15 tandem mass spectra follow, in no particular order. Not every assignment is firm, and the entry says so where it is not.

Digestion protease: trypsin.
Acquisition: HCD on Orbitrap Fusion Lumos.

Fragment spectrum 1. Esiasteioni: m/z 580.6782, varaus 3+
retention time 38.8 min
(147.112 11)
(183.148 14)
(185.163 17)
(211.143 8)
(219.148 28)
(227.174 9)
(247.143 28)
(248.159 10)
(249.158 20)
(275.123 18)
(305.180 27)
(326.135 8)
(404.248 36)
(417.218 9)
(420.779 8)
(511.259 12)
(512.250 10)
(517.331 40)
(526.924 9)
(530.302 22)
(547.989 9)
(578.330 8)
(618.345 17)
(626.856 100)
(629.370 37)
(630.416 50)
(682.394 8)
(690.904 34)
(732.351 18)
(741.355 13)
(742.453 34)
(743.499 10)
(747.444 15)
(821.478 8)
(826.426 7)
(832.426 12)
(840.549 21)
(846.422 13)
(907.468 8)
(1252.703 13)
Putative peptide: VFIKPGNGK[Carbamidomethyl]IVINQR, 70%
Measured neutral mass: 1739.013 Da
Peaks accounted for: 219.148 = a2, 247.143 = b2, 417.218 = y3, 511.259 = PGNGK[Carbamidomethyl] internal, 530.302 = y4, 578.330 = y10 2+, 618.345 = y11-NH3 2+, 626.856 = y11 2+, 629.370 = y5, 682.394 = y12-NH3 2+, 690.904 = y12 2+, 742.453 = y6, 747.444 = y13 2+, 1252.703 = y11

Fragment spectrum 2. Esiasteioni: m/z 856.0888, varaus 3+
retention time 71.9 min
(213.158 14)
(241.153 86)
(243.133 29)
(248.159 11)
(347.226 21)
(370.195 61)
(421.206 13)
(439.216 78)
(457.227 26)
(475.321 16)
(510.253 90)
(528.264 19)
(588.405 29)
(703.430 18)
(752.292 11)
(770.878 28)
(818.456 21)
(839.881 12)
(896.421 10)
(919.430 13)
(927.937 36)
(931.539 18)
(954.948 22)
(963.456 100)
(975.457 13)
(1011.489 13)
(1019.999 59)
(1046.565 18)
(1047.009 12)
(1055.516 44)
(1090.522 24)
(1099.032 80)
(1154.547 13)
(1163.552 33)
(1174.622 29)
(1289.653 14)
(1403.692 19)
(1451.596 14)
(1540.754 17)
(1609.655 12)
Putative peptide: [Formyl]-VLESAIANAEHNDGADIDDLKVTK, 90%
Calculated monoisotopic mass: 2565.2558 Da
Precursor error: -4.4 ppm
Explained intensity: 93%
Measured neutral mass: 2565.245 Da
Peaks accounted for: 213.158 = a2, 241.153 = b2, 243.133 = LE internal, 248.159 = y2, 347.226 = y3, 370.195 = b3, 439.216 = b4-H2O, 457.227 = b4, 475.321 = y4, 510.253 = b5-H2O, 528.264 = b5, 588.405 = y5, 703.430 = y6, 770.878 = y14 2+, 818.456 = y7, 919.430 = y17-NH3 2+, 927.937 = y17 2+, 931.539 = y8, 954.948 = y18-NH3 2+, 963.456 = y18 2+, 1011.489 = y19-NH3 2+, 1019.999 = y19 2+, 1046.565 = y9, 1047.009 = y20-NH3 2+, 1055.516 = y20 2+, 1090.522 = y21-NH3 2+, 1099.032 = y21 2+, 1154.547 = y22-H2O 2+, 1163.552 = b11, 1174.622 = y11, 1289.653 = y12, 1403.692 = y13, 1540.754 = y14

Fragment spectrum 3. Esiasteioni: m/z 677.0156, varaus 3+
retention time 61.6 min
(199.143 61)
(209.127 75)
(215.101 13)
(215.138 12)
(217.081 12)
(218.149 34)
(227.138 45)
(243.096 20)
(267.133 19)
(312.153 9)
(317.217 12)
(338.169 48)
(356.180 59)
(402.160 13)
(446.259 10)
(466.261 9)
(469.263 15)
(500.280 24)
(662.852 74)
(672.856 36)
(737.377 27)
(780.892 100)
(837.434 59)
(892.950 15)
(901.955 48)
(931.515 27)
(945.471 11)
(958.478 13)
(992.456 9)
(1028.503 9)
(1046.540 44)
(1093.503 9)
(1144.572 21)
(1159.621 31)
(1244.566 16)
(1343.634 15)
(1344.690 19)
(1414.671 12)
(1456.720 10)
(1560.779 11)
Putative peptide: [Delta:H(2)C(2)]-ISELSEGQIDTLRDEVAK, 85%
Calculated monoisotopic mass: 2028.0375 Da
Precursor error: -6.2 ppm
Explained intensity: 74%
Measured neutral mass: 2028.025 Da
Peaks accounted for: 199.143 = a2, 209.127 = b2-H2O, 215.138 = TL internal, 217.081 = SE internal, 218.149 = y2, 227.138 = b2, 317.217 = y3, 338.169 = b3-H2O, 356.180 = b3, 402.160 = SEGQ internal, 446.259 = y4, 466.261 = y8 2+, 469.263 = b4, 672.856 = y12 2+, 737.377 = y13 2+, 780.892 = y14 2+, 837.434 = y15 2+, 892.950 = y16-H2O 2+, 901.955 = y16 2+, 931.515 = y8, 945.471 = y17 2+, 1046.540 = y9, 1159.621 = y10, 1456.720 = y13-NH3, 1560.779 = y14

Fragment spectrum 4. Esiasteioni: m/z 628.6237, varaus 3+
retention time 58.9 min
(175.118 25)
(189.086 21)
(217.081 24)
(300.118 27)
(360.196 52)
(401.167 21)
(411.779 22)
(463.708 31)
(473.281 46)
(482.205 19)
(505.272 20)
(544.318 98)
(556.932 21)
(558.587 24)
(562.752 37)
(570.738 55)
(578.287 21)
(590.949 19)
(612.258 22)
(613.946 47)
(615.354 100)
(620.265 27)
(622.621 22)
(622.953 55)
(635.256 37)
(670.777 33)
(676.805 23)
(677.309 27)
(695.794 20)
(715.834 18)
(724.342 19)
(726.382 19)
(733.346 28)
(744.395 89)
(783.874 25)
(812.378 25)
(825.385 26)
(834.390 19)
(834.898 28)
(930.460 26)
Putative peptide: DTTTIIDGVGEEAAIQGR and a calcium ion in place of two protons (+37.947 Da), position not fixed by the fragments, 90%
Measured neutral mass: 1882.849 Da
Peaks accounted for: 175.118 = y1, 189.086 = a2, 217.081 = b2, 300.118 = b3-H2O, 360.196 = y3, 401.167 = b4-H2O, 473.281 = y4, 544.318 = y5, 562.752 = y11 2+, 615.354 = y6, 620.265 = y12 2+, 622.621 = prec-H2O 3+, 622.953 = prec-NH3 3+, 676.805 = y13 2+, 677.309 = y13 2+ isotope, 724.342 = y14-H2O 2+, 726.382 = y7-H2O, 733.346 = y14 2+, 744.395 = y7, 783.874 = y15 2+, 825.385 = y16-H2O 2+, 834.390 = y16 2+, 834.898 = y16 2+ isotope

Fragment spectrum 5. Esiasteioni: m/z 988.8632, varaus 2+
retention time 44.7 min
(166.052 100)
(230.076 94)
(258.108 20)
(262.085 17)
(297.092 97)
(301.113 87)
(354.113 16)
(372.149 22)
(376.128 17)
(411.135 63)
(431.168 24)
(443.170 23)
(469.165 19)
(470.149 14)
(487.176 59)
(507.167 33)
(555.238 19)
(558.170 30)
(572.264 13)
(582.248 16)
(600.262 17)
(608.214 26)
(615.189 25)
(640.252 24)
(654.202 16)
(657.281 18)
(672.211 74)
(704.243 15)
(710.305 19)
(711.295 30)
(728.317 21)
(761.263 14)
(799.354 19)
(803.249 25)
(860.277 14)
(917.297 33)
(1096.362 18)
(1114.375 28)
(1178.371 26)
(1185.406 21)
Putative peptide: NDAADLGAAGGM[Oxidation]GGMGGM[Dioxidation]GGMM, 35%; else NDAADLGAAGGM[Oxidation]GGMGGMGGMM[Dioxidation], 25%; else NDAADLGAAGGM[Oxidation]GGMGGMGGM[Dioxidation]M, 20%; else NDAADLGAAGGMGGMGGM[Dioxidation]GGMM[Oxidation], 10%
These differ only in where the modification sits.
Measured neutral mass: 1975.712 Da
Peaks accounted for, assuming the first: 230.076 = b2, 258.108 = DAA internal, 262.085 = GGM[Oxidation] internal, 301.113 = b3, 372.149 = b4, 469.165 = b5-H2O, 470.149 = b5-NH3, 487.176 = b5, 558.170 = y5, 572.264 = a6, 582.248 = b6-H2O, 600.262 = b6, 615.189 = y6, 640.252 = b7-NH3, 657.281 = b7, 672.211 = y7, 710.305 = b8-H2O, 711.295 = b8-NH3, 728.317 = b8, 799.354 = b9, 803.249 = y8, 860.277 = y9, 917.297 = y10, 1114.375 = y13-CH4SO, 1178.371 = y13, 1185.406 = y14-CH4SO

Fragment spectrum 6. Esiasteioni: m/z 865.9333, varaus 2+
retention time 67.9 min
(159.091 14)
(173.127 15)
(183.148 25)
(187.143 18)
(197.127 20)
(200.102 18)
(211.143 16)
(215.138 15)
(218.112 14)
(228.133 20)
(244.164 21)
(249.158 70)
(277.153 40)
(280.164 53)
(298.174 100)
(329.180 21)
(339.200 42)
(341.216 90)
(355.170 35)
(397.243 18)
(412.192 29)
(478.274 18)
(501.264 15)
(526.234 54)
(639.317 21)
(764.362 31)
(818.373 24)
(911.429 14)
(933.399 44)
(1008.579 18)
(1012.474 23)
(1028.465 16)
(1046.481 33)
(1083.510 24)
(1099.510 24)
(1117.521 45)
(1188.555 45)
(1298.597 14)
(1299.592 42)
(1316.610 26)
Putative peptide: none found
Measured neutral mass: 1729.852 Da

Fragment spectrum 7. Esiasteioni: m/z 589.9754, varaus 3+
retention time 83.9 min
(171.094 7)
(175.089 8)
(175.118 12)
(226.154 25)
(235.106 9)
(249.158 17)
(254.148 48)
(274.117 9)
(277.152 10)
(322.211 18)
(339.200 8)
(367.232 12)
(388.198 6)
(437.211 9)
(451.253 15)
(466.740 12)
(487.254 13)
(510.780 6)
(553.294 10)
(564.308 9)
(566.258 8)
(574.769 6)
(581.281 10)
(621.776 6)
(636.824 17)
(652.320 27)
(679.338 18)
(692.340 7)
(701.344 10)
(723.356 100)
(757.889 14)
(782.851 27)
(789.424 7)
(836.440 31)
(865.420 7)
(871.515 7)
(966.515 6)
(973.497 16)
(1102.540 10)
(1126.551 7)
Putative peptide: [Delta:H(2)C(2)]-LNLEGLEHIAAFMQR, 85%
Calculated monoisotopic mass: 1766.9138 Da
Precursor error: -5.3 ppm
Explained intensity: 63%
Measured neutral mass: 1766.904 Da
Peaks accounted for: 175.118 = y1, 226.154 = a2, 254.148 = b2, 367.232 = b3, 437.211 = GLEH internal, 466.740 = b8 2+, 487.254 = y8 2+, 553.294 = b5, 581.281 = y4, 636.824 = y11 2+, 652.320 = y5, 692.340 = y12-H2O 2+, 701.344 = y12 2+, 723.356 = y6, 757.889 = y13 2+, 836.440 = y7, 973.497 = y8, 1102.540 = y9

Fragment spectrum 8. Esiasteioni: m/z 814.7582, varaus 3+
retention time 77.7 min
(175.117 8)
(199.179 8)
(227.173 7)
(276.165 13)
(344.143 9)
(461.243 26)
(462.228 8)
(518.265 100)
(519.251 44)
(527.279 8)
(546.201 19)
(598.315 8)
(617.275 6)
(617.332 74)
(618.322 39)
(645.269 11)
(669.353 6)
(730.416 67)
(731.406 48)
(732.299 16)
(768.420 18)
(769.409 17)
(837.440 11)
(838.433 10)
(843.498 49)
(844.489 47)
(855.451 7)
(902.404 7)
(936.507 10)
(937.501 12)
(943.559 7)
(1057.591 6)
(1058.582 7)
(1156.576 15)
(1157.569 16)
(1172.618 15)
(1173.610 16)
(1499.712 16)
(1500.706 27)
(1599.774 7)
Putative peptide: no confident match
Measured neutral mass: 2441.253 Da

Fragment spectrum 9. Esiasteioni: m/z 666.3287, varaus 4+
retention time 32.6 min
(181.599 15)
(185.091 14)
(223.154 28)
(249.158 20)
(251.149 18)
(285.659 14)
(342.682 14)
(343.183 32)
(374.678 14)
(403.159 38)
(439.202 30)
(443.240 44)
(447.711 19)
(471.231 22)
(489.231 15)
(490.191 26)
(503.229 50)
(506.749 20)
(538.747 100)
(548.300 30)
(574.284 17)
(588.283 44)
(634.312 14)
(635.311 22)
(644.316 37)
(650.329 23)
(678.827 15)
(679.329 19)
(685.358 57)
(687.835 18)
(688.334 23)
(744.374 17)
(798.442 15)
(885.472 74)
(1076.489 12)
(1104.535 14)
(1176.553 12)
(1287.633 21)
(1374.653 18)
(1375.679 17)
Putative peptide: HIVM[Oxidation]HNEQAVISPSW[Dioxidation]SIHSGVGTK, 75%; else HIVMH[Oxidation]NEQAVISPSW[Dioxidation]SIHSGVGTK, 5%
These differ only in where the modification sits.
Measured neutral mass: 2661.286 Da
Peaks accounted for, assuming the first: 185.091 = SP internal, 223.154 = a2, 251.149 = b2, 343.183 = y7 2+, 374.678 = b6 2+, 403.159 = PSW[Dioxidation] internal, 439.202 = b7 2+, 443.240 = y9 2+, 490.191 = SPSW[Dioxidation] internal, 503.229 = b8 2+, 538.747 = b9 2+, 548.300 = y6, 588.283 = b10 2+, 634.312 = b5, 635.311 = y12-H2O 2+, 644.316 = y12 2+, 650.329 = prec-CH4SO 4+, 678.827 = y13-H2O 2+, 679.329 = b12-H2O 2+, 685.358 = y7, 687.835 = y13 2+, 688.334 = b12 2+, 744.374 = y14 2+, 798.442 = y8, 885.472 = y9, 1076.489 = b9, 1287.633 = y12, 1374.653 = y13, 1375.679 = b12

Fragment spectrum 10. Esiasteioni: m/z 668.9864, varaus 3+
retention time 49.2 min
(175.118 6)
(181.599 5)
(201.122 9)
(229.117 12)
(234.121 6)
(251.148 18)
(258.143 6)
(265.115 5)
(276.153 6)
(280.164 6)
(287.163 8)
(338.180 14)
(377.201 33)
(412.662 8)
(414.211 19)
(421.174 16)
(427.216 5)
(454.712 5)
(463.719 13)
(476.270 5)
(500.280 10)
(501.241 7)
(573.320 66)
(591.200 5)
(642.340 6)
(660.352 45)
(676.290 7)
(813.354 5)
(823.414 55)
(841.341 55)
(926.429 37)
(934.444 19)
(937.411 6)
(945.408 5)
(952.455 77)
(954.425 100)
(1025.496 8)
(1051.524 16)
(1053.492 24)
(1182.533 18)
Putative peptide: IHYSQN[Ammonia-loss]DLVEYSPVTEK, 45%; else IHYSQ[Ammonia-loss]NDLVEYSPVTEK, 30%
These differ only in where the modification sits.
Measured neutral mass: 2003.937 Da
Peaks accounted for, assuming the first: 201.122 = VT internal, 229.117 = DL internal, 251.148 = b2, 258.143 = y2-H2O, 276.153 = y2, 287.163 = y5 2+, 377.201 = y3, 412.662 = b7-NH3 2+, 414.211 = b3, 421.174 = b7 2+, 427.216 = PVTE internal, 476.270 = y4, 501.241 = b4, 573.320 = y5, 642.340 = y6-H2O, 660.352 = y6, 823.414 = y7, 841.341 = b7, 926.429 = a8, 934.444 = y8-H2O, 952.455 = y8, 954.425 = b8, 1025.496 = a9, 1051.524 = y9, 1053.492 = b9, 1182.533 = b10

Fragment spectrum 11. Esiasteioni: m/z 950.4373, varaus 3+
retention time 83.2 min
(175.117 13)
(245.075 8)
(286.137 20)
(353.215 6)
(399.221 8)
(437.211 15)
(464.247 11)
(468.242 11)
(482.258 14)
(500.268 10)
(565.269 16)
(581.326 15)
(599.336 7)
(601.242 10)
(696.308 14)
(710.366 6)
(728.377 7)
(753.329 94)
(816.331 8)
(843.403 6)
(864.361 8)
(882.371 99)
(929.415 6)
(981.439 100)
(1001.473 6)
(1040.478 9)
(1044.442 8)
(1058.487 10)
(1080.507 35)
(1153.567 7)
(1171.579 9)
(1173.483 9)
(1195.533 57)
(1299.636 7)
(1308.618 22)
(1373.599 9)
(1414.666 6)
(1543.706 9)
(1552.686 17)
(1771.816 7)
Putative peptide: not identified
Measured neutral mass: 2848.290 Da

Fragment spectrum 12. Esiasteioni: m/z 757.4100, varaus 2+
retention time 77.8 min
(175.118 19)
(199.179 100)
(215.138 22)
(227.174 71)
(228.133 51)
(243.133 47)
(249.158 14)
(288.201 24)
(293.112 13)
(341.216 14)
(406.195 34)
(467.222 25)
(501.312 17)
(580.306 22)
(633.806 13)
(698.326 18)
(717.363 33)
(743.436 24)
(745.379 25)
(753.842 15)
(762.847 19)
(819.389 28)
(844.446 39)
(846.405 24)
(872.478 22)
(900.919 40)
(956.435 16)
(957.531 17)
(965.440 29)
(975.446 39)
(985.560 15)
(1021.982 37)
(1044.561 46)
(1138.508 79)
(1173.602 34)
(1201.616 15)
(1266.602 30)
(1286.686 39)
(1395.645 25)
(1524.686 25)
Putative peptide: AK[Formyl]LESLVEDLVNR, 55%; else [Formyl]-AKLESLVEDLVNR, 30%
These differ only in where the modification sits.
Measured neutral mass: 1512.805 Da
Peaks accounted for, assuming the first: 175.118 = y1, 228.133 = b2, 341.216 = b3, 501.312 = y4, 745.379 = y6, 844.446 = y7, 957.531 = y8, 1044.561 = y9, 1173.602 = y10, 1286.686 = y11

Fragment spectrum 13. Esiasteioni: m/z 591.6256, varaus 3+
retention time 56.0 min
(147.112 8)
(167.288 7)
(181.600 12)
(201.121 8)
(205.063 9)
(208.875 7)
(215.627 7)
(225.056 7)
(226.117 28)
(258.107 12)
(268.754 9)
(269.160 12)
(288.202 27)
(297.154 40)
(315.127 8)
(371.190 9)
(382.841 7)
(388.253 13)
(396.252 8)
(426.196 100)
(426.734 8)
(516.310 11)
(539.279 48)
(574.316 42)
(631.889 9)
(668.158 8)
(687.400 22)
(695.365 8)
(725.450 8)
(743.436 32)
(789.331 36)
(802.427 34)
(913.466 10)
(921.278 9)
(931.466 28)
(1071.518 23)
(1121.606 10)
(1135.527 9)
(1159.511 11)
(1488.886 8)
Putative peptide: [Delta:H(2)C(2)]-AAGAELVGM[Oxidation]EDLADQIK, 90%
Calculated monoisotopic mass: 1771.8662 Da
Precursor error: -6.3 ppm
Explained intensity: 64%
Measured neutral mass: 1771.855 Da
Peaks accounted for: 147.112 = y1, 205.063 = GM[Oxidation] internal, 226.117 = b3, 258.107 = GAE internal, 269.160 = a4, 297.154 = b4, 315.127 = ADQ internal, 371.190 = GAEL internal, 388.253 = y3, 426.196 = b5, 539.279 = b6, 574.316 = y5, 687.400 = y6, 695.365 = b8, 802.427 = y7, 931.466 = y8, 1071.518 = y10-CH4SO, 1135.527 = y10

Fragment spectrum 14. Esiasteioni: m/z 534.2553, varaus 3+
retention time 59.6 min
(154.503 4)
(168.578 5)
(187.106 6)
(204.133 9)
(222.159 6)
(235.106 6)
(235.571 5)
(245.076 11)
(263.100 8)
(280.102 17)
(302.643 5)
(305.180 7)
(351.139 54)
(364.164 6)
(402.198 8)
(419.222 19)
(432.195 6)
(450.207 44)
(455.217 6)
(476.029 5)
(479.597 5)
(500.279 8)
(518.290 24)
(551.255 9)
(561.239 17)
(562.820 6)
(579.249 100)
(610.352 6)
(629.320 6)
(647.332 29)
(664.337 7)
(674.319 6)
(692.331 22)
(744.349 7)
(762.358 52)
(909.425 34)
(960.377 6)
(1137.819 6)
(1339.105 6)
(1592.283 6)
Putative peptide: [Formyl]-HNAVEIFDEVNTGK, 85%
Calculated monoisotopic mass: 1599.7529 Da
Precursor error: -5.5 ppm
Explained intensity: 87%
Measured neutral mass: 1599.744 Da
Peaks accounted for: 187.106 = y2-NH3, 204.133 = y2, 235.106 = FD-CO internal, 245.076 = DE internal, 263.100 = FD internal, 280.102 = b2, 305.180 = y3, 351.139 = b3, 402.198 = y4-NH3, 419.222 = y4, 432.195 = b4-H2O, 450.207 = b4, 455.217 = y8 2+, 500.279 = y5-H2O, 518.290 = y5, 551.255 = a5, 561.239 = b5-H2O, 579.249 = b5, 629.320 = y6-H2O, 647.332 = y6, 664.337 = a6, 674.319 = b6-H2O, 692.331 = b6, 744.349 = y7-H2O, 762.358 = y7, 909.425 = y8

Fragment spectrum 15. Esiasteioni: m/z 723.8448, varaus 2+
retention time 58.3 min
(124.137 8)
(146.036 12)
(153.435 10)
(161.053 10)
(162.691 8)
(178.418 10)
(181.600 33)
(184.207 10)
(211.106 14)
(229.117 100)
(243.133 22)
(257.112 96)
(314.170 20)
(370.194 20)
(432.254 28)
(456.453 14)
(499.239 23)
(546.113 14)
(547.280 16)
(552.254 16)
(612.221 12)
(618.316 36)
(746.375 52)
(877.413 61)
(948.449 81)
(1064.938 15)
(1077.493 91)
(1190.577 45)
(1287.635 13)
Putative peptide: [Acetyl]-DVLEAMQADSGIR, 75%
Measured neutral mass: 1445.675 Da
Peaks accounted for: 229.117 = a2, 243.133 = LE internal, 257.112 = b2, 314.170 = LEA internal, 370.194 = b3, 432.254 = y4, 499.239 = b4, 547.280 = y5, 618.316 = y6, 746.375 = y7, 877.413 = y8, 948.449 = y9, 1077.493 = y10, 1190.577 = y11